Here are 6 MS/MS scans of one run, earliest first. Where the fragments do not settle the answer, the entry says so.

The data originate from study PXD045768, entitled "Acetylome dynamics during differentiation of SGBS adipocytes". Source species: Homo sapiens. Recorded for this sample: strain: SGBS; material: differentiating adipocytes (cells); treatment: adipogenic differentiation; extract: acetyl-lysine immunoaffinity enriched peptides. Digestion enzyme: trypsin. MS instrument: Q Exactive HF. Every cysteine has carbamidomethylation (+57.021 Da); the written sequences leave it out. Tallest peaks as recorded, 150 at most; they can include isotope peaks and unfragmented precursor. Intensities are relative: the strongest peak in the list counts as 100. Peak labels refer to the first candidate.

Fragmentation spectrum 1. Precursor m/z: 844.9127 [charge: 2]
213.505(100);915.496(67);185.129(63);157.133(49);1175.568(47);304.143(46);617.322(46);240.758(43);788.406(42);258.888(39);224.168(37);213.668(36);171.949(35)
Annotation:
617.322: y5
915.496: y7 +QK[Acetyl]
1175.568: y9 +ME
185.129: b2 +AL
157.133: a2
Sequences that fit: {"ALEEAMEQK[Acetyl]AELER": "90%"}
PTMs: acetylation on K9
Precursor neutral mass: 1687.811 Da

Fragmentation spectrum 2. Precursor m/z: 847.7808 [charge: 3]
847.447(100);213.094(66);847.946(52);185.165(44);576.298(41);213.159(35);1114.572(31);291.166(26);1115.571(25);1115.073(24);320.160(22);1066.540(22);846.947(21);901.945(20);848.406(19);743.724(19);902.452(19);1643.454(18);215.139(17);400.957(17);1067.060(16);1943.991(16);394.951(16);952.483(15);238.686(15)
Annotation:
291.166: y3 +SGK
576.298: y6 +GLD
901.945: y16++
1114.572: y20++
213.159: b2 +VL
185.165: a2
215.139: int. LT
902.452: y16++ iso1
1115.073: y20++ iso1
1115.571: y20++ iso2
Sequences that fit: {"VLTPTQVK[Acetyl]NRPTSISWDGLDSGK": "60%"}
Precursor neutral mass: 2540.321 Da

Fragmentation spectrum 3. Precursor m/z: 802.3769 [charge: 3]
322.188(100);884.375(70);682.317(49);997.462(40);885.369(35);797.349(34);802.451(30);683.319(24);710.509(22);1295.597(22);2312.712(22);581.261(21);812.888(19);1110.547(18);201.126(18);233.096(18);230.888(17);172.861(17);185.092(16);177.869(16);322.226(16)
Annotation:
322.188: y2 +FR
682.317: y6
797.349: y7 +D
884.375: y8 +S
997.462: y9 +I
1110.547: y10 +I
1295.597: b10
233.096: a2
201.126: int. IS
683.319: y6 iso1
Sequences that fit: {"EMYKTDLEK[Acetyl]DIISDTSGDFR": "75%", "EMYK[Acetyl]TDLEKDIISDTSGDFR": "15%"}
Precursor neutral mass: 2404.109 Da

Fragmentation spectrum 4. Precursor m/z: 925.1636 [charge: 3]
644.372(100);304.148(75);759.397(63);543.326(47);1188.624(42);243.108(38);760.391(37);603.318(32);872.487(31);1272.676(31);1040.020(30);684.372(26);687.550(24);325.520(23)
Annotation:
543.326: y4
644.372: y5 +T
759.397: y6 +D
872.487: y7 +L
1188.624: y10 +TNT
603.318: b6
1272.676: b13
Sequences that fit: {"FGGIDILVNNASAISLTNTLDTPTK[Acetyl]R": "90%"}
PTMs: acetylation on K25
Precursor neutral mass: 2772.469 Da

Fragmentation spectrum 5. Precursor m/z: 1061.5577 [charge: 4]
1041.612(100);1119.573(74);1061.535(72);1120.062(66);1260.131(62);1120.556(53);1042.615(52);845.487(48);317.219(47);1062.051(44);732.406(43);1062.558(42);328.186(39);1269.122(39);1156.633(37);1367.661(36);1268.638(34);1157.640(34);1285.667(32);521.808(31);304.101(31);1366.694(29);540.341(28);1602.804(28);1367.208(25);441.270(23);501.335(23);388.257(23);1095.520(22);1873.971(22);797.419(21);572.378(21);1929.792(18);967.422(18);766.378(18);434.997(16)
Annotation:
317.219: y2 +K[Acetyl]K
388.257: y3 +A
501.335: y4 +L
572.378: y5 +A
732.406: y6 +C
845.487: y7 +L
1041.612: y9 +PV
1156.633: y10 +D
1285.667: y11 +E
328.186: b3 +DIV
441.270: b4 +L
540.341: b5 +V
1119.573: b20++
1268.638: b23++ +PNS
1366.694: b25++ +PV
797.419: b15-H2O++
1260.131: b23-NH3++
1042.615: y9 iso1
1157.640: y10 iso1
Sequences that fit: {"DIVLVAYSALGSHREEPWVDPNSPVLLEDPVLCALAK[Acetyl]K": "90%"}
PTMs: acetylation on K37
Precursor neutral mass: 4242.202 Da

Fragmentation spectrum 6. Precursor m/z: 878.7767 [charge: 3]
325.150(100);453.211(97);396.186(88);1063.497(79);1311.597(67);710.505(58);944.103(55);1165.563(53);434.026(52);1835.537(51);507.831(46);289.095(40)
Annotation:
1063.497: y9
1311.597: y11 +FT
325.150: b4
396.186: b5 +A
453.211: b6 +G
Sequences that fit: {"[Gln->pyro-Glu]-QAAAAGIFLNNVK[Acetyl]FTHAFSSDLMR": "60%"}
Precursor neutral mass: 2633.308 Da